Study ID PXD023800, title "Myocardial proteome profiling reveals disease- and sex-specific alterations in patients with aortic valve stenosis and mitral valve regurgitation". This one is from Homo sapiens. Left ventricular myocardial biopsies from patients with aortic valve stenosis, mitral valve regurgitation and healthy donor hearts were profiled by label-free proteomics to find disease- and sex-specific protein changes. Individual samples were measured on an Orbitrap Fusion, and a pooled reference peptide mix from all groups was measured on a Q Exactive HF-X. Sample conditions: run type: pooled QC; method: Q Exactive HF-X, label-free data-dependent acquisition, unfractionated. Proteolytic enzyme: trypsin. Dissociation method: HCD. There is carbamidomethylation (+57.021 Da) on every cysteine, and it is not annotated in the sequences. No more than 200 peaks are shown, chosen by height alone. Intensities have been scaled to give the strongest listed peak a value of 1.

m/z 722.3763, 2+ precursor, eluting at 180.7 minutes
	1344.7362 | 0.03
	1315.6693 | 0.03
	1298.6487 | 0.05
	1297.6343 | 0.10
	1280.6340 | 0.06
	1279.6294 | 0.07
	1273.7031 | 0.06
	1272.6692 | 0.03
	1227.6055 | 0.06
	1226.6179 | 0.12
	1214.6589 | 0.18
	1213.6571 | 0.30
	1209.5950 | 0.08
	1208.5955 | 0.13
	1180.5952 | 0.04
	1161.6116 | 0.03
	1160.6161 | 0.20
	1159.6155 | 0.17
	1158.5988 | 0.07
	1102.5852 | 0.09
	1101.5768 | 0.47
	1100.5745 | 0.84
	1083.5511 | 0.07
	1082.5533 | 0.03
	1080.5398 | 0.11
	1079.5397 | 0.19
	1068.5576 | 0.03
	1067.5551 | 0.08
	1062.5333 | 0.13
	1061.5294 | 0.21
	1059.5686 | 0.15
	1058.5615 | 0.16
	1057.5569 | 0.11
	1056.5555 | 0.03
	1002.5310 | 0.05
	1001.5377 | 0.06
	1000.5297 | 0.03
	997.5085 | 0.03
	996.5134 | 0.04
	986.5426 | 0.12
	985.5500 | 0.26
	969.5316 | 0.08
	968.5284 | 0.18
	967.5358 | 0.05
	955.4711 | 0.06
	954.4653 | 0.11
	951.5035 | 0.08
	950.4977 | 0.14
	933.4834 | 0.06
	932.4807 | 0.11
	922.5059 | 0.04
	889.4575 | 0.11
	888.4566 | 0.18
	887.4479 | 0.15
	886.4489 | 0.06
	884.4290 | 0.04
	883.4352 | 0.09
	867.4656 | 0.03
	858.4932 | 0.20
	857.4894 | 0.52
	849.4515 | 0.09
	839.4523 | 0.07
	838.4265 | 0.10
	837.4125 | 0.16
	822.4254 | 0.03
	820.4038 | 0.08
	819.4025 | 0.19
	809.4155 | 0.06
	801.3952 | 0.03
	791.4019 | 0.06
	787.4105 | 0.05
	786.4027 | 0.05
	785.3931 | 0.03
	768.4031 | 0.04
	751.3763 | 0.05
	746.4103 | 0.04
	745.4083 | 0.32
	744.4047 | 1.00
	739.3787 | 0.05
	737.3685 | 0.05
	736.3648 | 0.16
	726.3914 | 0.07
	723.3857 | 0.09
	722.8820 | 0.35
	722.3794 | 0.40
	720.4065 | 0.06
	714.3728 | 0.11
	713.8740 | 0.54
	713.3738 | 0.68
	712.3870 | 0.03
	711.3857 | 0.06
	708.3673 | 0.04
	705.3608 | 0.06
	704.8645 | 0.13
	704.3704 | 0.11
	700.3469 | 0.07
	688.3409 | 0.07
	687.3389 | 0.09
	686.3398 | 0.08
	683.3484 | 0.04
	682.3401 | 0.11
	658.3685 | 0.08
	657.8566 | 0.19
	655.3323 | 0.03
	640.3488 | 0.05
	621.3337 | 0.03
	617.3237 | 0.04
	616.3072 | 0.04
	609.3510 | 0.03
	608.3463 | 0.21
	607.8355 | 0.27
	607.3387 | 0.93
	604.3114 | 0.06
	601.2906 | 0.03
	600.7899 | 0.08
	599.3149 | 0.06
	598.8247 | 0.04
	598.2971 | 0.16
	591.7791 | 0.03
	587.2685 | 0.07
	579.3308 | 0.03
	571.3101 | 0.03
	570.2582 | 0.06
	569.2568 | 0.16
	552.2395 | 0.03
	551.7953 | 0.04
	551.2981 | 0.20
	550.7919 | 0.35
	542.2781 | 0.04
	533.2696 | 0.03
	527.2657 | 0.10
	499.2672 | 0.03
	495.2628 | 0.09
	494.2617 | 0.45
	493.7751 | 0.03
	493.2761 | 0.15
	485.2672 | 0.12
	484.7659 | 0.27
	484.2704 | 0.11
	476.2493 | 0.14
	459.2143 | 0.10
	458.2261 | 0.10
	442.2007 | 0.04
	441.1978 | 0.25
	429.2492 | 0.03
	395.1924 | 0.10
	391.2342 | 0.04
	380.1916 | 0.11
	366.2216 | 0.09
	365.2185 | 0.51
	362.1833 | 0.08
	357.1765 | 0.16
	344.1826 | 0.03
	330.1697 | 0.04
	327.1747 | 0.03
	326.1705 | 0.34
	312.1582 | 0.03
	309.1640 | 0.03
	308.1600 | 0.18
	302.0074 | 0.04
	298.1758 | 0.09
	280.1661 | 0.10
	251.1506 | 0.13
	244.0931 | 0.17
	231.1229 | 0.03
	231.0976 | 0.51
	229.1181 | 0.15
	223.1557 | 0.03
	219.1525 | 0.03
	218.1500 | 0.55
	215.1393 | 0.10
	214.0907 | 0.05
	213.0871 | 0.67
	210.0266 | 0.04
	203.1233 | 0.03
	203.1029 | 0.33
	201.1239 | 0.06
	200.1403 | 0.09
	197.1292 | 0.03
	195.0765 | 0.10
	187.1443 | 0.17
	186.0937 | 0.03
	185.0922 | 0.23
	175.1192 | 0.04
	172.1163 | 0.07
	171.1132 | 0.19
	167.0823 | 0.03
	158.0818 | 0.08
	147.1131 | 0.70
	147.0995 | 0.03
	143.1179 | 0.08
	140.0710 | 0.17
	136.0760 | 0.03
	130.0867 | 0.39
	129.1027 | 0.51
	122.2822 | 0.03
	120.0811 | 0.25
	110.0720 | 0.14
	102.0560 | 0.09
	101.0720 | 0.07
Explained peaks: 147.1131 [y1 +K]; 218.1500 [y2 +A]; 365.2185 [y3 +F]; 494.2617 [y4 +E]; 744.4047 [y6 +HL]; 857.4894 [y7 +L]; 429.2492 [y7(2+)]; 985.5500 [y8 +Q]; 493.2761 [y8(2+)]; 1100.5745 [y9 +D]; 550.7919 [y9(2+)]; 1213.6571 [y10 +I]; 657.8566 [y11(2+) +T]; 231.0976 [b2 +ET]; 344.1826 [b3 +I]; 459.2143 [b4 +D]; 587.2685 [b5 +Q]; 700.3469 [b6 +L]; 837.4125 [b7 +H]; 950.4977 [b8 +L]; 1079.5397 [b9 +E]; 1226.6179 [b10 +F]; 1297.6343 [b11 +A]; 129.1027 [y1-18]; 130.0867 [y1-17]; 200.1403 [y2-18]; 201.1239 [y2-17]; 476.2493 [y4-18]; 726.3914 [y6-18]; 967.5358 [y8-18]; 968.5284 [y8-17]; 484.2704 [y8-18(2+)]; 484.7659 [y8-17(2+)]; 1083.5511 [y9-17]; 542.2781 [y9-17(2+)]; 598.8247 [y10-17(2+)]; 213.0871 [b2-18]; 326.1705 [b3-18]; 441.1978 [b4-18]; 569.2568 [b5-18]; 682.3401 [b6-18]; 819.4025 [b7-18]; 932.4807 [b8-18]; 1061.5294 [b9-18]; 1208.5955 [b10-18]; 1279.6294 [b11-18]; 102.0560 [a1]; 203.1029 [a2]; 809.4155 [a7]; 922.5059 [a8]; 713.3738 [p-18(2+)]; 722.3794 [p(2+)]; 187.1443 [int. TI-28]; 197.1292 [int. TI-18]; 215.1393 [int. TI]; 223.1557 [int. LH-28]; 229.1181 [int. ID]; 244.0931 [int. DQ]; 251.1506 [int. LH]; 357.1765 [int. IDQ]; 362.1833 [int. HLE-18]; 380.1916 [int. HLE]; 458.2261 [int. TIDQ]; 527.2657 [int. HLEF]; 101.0720 [imm(Q)]; 110.0720 [imm(H)]; 120.0811 [imm(F)]; 214.0907 [b2-18 13C]; 219.1525 [y2 13C]; 327.1747 [b3-18 13C]; 366.2216 [y3 13C]; 442.2007 [b4-18 13C]; 485.2672 [y8-17(2+) 13C]; 493.7751 [y8(2+) 13C]; 495.2628 [y4 13C]; 551.2981 [y9(2+) 13C]; 551.7953 [y9(2+) 13C2]; 570.2582 [b5-18 13C]; 683.3484 [b6-18 13C]; 713.8740 [p-18(2+) 13C]; 714.3728 [p-18(2+) 13C2]; 722.8820 [p(2+) 13C]; 723.3857 [p(2+) 13C2]; 745.4083 [y6 13C]; 746.4103 [y6 13C2]; 820.4038 [b7-18 13C]; 858.4932 [y7 13C]; 933.4834 [b8-18 13C]; 951.5035 [b8 13C]; 969.5316 [y8-17 13C]; 1062.5333 [b9-18 13C]; 1080.5398 [b9 13C]; 1101.5768 [y9 13C]; 1102.5852 [y9 13C2]; 1209.5950 [b10-18 13C]; 1214.6589 [y10 13C]; 1280.6340 [b11-18 13C]; 1298.6487 [b11 13C]
Assignment: ETIDQLHLEFAK (99%)
Modified residues: none | Bonds covered: 11 of 11 | Taxon: Homo sapiens | Neutral mass: 1442.738 Da | Termini: one end was not made by the enzyme | Order not shown by the fragments: none